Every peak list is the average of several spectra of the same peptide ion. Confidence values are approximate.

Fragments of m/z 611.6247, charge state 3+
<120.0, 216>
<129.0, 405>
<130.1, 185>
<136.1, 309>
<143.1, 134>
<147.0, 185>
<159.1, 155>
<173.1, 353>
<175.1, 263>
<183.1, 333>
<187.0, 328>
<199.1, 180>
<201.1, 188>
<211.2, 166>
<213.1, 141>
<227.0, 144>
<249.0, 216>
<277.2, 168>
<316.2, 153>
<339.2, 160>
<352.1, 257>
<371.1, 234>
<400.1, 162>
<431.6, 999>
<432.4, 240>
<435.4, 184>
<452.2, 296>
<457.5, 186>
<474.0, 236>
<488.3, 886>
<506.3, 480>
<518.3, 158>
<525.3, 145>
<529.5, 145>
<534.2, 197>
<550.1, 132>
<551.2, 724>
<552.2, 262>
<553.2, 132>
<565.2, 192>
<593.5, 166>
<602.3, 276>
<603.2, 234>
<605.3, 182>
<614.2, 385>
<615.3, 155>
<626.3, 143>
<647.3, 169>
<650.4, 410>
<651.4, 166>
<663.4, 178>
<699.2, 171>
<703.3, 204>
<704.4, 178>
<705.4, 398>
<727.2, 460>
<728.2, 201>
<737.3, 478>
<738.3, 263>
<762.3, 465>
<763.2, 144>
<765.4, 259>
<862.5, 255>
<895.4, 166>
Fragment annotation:
mz,ion
175.1,y1 +R
452.2,y3 +NY
551.2,y4 +V
650.4,y5 +V
737.3,y6 +S
895.4,y8 +GT
352.1,b3 +DVH
614.2,b5 +M(ox)D
727.2,b6 +L
534.2,y4-NH3
187.0,a2
699.2,a6
136.1,imm Y
552.2,y4 isotope
615.3,b5 isotope
651.4,y5 isotope
728.2,b6 isotope
738.3,y6 isotope
Assignment: DVHM(ox)DLPNGTSVVNYR
Assignment confidence: confident
Other possibilities: none
Elemental formula: C77H121N23O27S | Theoretical neutral mass: 1831.8523 Da | Share of listed intensity explained: 33%

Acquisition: The sample originates from Zea mays. Fragmentation mode: HCD. The fragment scans are low resolution (about ±0.5 m/z).